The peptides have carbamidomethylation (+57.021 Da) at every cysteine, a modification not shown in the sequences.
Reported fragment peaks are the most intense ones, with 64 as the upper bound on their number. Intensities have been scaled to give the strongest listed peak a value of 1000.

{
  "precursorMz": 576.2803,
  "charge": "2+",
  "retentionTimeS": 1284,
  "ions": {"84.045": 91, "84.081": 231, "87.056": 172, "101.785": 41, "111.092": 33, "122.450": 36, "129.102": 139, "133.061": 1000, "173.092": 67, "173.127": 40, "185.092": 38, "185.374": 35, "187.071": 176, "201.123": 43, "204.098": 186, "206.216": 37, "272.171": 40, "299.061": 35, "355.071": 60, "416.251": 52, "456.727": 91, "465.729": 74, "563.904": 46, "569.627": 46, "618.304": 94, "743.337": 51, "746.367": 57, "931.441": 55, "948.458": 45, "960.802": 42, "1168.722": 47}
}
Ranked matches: {"KSISSDQTTAN": 0.99}
Chemical formula: C45H78N14O21 | Calculated mass: 1150.5466 Da | Precursor error: -0.5 ppm | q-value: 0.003 | Precursor neutral mass: 1150.546 Da | Termini: one end was not made by the enzyme | Residues the ladder does not order: K1-S4, S5-D6
Annotated peaks:
y1	133.061
y2	204.098
b4	416.251
b6	618.304
b7	746.367
b9	948.458
y2-NH3	187.071
b9-NH3	931.441
b9-H2O^2	465.729
int(TA)	173.092
int(SI-CO)	173.127
int(SI)	201.123
imm(Q-NH3)	84.045
imm(K-NH3)	84.081
imm(N)	87.056

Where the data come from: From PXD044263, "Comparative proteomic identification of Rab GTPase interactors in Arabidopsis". The sample was prepared from Arabidopsis thaliana. Conditions of this sample: strain: Col-0; material: roots; treatment: naphthyl acetic acid; dose: 5 µM; time: 3 days after treatment (17 days growth); medium: 0.3x Murashige and Skoog, 1% sucrose, liquid; extract: anti-GFP co-immunoprecipitation of crosslinked microsomes. Proteins were subjected to digestion with trypsin. The instrument in this experiment was Q Exactive.